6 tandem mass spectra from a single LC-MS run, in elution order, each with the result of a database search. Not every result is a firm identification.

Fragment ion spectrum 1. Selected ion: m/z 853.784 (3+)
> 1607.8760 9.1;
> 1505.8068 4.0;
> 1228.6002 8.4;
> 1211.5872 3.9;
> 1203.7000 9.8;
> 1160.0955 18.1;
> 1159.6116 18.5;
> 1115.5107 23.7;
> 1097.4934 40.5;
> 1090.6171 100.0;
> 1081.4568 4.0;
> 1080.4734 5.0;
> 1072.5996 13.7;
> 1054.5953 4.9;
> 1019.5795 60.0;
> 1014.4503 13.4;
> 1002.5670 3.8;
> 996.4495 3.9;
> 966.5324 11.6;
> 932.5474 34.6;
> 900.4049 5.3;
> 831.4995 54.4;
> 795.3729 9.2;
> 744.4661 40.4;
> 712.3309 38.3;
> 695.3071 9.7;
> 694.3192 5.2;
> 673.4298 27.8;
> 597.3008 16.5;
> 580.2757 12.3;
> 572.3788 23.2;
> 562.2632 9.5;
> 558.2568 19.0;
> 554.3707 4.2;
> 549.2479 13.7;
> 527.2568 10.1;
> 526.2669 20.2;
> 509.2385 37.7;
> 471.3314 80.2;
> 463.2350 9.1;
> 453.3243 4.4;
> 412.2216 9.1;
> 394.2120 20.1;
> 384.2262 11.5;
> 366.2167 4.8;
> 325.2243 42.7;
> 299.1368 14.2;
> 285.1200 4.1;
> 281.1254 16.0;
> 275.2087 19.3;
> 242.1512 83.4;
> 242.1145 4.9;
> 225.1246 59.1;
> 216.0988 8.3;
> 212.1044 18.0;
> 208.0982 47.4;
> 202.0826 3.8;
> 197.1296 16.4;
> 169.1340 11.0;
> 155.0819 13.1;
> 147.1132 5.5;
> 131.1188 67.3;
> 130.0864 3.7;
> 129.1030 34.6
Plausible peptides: {"LQPGGSLNAN[Deamidated]TSNTIASTSATTPVKK": 0.35, "LQPGGSLN[Deamidated]ANTSNTIASTSATTPVKK": 0.35, "LQPGGSLNANTSN[Deamidated]TIASTSATTPVKK": 0.25}
Fragment annotation for the first candidate:
147.1132: y1
275.2087: y2
471.3314: y4
572.3788: y5
673.4298: y6
744.4661: y7
831.4995: y8
932.5474: y9
1019.5795: y10
1090.6171: y11
1203.7000: y12
1159.6116: y24^2
242.1512: b2
129.1030: y1-H2O
130.0864: y1-NH3
453.3243: y4-H2O
554.3707: y5-H2O
1072.5996: y11-H2O
225.1246: b2-NH3
155.0819: PG internal
169.1340: PV-CO internal
197.1296: PV internal
202.0826: SN internal
212.1044: PGG internal
216.0988: NT internal
299.1368: PGGS internal
325.2243: PVK internal
412.2216: PGGSL internal
526.2669: PGGSLN internal

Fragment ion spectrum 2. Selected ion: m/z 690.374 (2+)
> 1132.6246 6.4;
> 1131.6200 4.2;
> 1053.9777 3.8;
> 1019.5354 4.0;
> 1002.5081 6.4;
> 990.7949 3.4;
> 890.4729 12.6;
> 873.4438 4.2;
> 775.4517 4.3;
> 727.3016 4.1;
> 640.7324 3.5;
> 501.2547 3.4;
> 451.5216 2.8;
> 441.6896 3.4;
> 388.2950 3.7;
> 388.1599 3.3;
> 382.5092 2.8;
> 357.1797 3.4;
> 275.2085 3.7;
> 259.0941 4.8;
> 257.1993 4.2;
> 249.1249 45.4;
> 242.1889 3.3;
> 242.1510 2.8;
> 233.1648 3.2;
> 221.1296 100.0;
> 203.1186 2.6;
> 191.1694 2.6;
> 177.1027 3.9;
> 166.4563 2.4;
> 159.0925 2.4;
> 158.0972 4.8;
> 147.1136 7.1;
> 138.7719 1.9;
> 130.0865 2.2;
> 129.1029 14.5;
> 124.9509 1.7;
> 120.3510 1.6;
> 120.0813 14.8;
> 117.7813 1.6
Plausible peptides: {"TFLQDNSWIKK": 0.99}
Monoisotopic mass: 1378.7245 Da
Fragment annotation:
147.1136: y1
275.2085: y2
388.2950: y3
775.4517: y6
890.4729: y7
1131.6200: y9
249.1249: b2
129.1029: y1-H2O
130.0865: y1-NH3
257.1993: y2-H2O
873.4438: y7-NH3
501.2547: y8-NH3^2
221.1296: a2
242.1510: LQ internal
242.1889: IK internal
357.1797: LQD internal
120.0813: imm F
159.0925: imm W

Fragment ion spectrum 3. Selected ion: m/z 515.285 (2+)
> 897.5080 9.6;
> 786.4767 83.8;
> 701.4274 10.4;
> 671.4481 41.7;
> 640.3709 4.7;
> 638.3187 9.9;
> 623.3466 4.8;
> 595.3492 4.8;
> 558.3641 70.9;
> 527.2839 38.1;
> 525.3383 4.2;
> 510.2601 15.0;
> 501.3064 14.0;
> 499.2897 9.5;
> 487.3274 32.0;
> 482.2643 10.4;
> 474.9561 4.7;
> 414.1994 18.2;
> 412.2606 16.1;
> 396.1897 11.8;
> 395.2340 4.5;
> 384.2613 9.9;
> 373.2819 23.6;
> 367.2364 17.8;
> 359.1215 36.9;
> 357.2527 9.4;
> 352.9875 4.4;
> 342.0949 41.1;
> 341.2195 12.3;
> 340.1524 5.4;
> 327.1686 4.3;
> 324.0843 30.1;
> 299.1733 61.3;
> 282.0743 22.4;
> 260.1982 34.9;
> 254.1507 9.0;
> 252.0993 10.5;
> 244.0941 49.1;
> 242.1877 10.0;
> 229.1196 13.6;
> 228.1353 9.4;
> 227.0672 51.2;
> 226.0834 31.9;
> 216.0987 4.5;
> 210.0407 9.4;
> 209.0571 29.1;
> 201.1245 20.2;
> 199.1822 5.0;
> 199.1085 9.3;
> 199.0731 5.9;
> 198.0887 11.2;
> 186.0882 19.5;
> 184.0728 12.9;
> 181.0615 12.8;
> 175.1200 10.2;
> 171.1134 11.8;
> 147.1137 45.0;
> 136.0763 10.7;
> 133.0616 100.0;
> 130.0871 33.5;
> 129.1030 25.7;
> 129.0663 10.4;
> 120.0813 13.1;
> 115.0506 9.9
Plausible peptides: {"N[Deamidated]QDLANLIK": 0.65, "NQ[Deamidated]DLANLIK": 0.35}
Fragment annotation for the first candidate:
147.1137: y1
260.1982: y2
373.2819: y3
487.3274: y4
558.3641: y5
671.4481: y6
786.4767: y7
244.0941: b2
359.1215: b3
129.1030: y1-H2O
130.0871: y1-NH3
242.1877: y2-H2O
897.5080: y8-NH3
226.0834: b2-H2O
227.0672: b2-NH3
342.0949: b3-NH3
216.0987: a2
186.0882: AN internal
201.1245: DL-CO internal
228.1353: NL internal
229.1196: DL internal
299.1733: LAN internal
341.2195: NLI internal
412.2606: LANL internal
414.1994: DLAN internal

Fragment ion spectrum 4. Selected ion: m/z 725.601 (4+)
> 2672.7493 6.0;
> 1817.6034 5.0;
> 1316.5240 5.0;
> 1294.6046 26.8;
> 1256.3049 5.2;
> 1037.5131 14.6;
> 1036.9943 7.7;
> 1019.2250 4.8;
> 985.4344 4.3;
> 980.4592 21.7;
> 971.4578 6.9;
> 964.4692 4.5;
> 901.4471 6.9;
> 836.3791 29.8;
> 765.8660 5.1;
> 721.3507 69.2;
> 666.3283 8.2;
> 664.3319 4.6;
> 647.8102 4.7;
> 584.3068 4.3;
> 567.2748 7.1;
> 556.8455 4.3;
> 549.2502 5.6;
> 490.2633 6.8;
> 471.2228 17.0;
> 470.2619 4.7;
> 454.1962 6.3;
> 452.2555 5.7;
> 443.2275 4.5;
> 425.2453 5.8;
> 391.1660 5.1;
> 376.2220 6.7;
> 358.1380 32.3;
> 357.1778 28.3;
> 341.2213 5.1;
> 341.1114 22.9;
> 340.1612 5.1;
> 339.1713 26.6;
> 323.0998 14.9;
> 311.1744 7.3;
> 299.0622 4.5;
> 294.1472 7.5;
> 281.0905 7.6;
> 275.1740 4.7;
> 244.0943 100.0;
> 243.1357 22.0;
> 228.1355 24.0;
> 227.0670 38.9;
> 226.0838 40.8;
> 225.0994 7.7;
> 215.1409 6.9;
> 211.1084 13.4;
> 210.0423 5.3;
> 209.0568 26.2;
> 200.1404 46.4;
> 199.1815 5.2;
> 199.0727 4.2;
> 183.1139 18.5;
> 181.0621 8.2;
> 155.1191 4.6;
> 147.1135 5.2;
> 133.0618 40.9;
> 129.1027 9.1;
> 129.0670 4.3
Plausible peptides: {"DQNLENLIEVNSHVSENKN[Deamidated]GSSNTGAK": 0.99}
Monoisotopic mass: 2898.3591 Da
Fragment annotation:
147.1135: y1
275.1740: y3
376.2220: y4
490.2633: y5
664.3319: y7
721.3507: y8
836.3791: y9
964.4692: y10
1294.6046: y13
765.8660: y15^2
980.4592: y19^2
1036.9943: y20^2
244.0943: b2
358.1380: b3
471.2228: b4
129.1027: y1-H2O
200.1404: y2-H2O
971.4578: y19-H2O^2
226.0838: b2-H2O
227.0670: b2-NH3
341.1114: b3-NH3
454.1962: b4-NH3
443.2275: a4
129.0670: GA internal
215.1409: LE-CO internal
225.0994: SH internal
228.1355: NL internal
243.1357: LE internal
339.1713: NLE-H2O internal
341.2213: NLI internal
357.1778: NLE internal
470.2619: LENL internal

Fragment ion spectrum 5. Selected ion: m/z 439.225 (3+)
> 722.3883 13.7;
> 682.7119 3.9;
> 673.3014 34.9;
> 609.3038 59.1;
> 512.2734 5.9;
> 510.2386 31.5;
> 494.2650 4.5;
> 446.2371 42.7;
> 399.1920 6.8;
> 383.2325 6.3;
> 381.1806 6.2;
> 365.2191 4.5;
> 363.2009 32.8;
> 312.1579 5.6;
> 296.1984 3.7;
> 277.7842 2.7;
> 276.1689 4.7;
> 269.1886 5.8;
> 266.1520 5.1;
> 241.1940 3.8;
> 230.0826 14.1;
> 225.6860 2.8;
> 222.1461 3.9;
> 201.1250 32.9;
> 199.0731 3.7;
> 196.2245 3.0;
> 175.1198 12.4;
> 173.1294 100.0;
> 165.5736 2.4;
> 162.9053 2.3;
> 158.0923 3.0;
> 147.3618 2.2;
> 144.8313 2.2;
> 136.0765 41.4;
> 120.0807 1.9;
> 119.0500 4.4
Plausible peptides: {"SLESLIYM[Oxidation]STR": 0.99}
Monoisotopic mass: 1314.6490 Da
Fragment annotation:
175.1198: y1
276.1689: y2
363.2009: y3
510.2386: y4
673.3014: y5
201.1250: b2
158.0923: y1-NH3
446.2371: y4-CH4SO
609.3038: y5-CH4SO
722.3883: y6-CH4SO
312.1579: b3-H2O
399.1920: b4-H2O
512.2734: b5-H2O
173.1294: a2
136.0765: imm Y

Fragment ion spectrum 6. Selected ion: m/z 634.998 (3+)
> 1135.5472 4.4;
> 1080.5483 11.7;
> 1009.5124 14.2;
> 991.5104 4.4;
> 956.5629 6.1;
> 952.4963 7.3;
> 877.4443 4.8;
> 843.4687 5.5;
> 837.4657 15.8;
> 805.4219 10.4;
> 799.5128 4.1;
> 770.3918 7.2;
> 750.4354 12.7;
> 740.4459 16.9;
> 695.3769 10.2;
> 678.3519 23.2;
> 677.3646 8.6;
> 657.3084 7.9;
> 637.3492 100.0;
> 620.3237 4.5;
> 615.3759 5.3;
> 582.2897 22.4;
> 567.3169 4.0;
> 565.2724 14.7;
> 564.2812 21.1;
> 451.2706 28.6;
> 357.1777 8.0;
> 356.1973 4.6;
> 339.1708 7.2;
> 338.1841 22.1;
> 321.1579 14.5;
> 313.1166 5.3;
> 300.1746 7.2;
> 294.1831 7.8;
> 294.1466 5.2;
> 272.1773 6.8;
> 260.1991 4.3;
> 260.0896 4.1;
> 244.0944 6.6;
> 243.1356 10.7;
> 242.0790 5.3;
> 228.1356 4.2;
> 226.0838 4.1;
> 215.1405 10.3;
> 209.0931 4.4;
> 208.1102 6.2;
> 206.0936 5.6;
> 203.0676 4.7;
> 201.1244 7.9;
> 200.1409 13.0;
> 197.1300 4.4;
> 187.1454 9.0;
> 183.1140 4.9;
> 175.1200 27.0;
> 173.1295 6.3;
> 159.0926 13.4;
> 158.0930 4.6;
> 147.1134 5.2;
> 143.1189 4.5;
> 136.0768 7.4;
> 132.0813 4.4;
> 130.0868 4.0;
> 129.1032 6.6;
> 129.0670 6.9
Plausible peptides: {"QPLENLQAGDSIWIYR": 0.99}
Monoisotopic mass: 1901.9636 Da
Fragment annotation:
175.1200: y1
338.1841: y2
451.2706: y3
637.3492: y4
750.4354: y5
837.4657: y6
952.4963: y7
1009.5124: y8
1080.5483: y9
582.2897: b5
695.3769: b6
158.0930: y1-NH3
321.1579: y2-NH3
620.3237: y4-NH3
991.5104: y8-H2O
208.1102: b2-H2O
209.0931: b2-NH3
564.2812: b5-H2O
565.2724: b5-NH3
677.3646: b6-H2O
678.3519: b6-NH3
805.4219: b7-H2O
877.4443: b8-NH3
1135.5472: b11-H2O
129.0670: AG internal
173.1295: SI-CO internal
183.1140: SI-H2O internal
200.1409: NL-CO internal
201.1244: SI internal
203.0676: DS internal
215.1405: LE-CO internal
226.0838: EN-H2O internal
228.1356: NL internal
242.0790: GDS-H2O internal
243.1356: LE internal
244.0944: EN internal
260.0896: GDS internal
272.1773: IW-CO internal
300.1746: IW internal
339.1708: LEN-H2O internal
356.1973: NLQ internal
357.1777: LEN internal
567.3169: PLENL internal
136.0768: imm Y
159.0926: imm W

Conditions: The sample derives from Homo sapiens. Protease for the digest: trypsin. The experiment used HCD for fragmentation.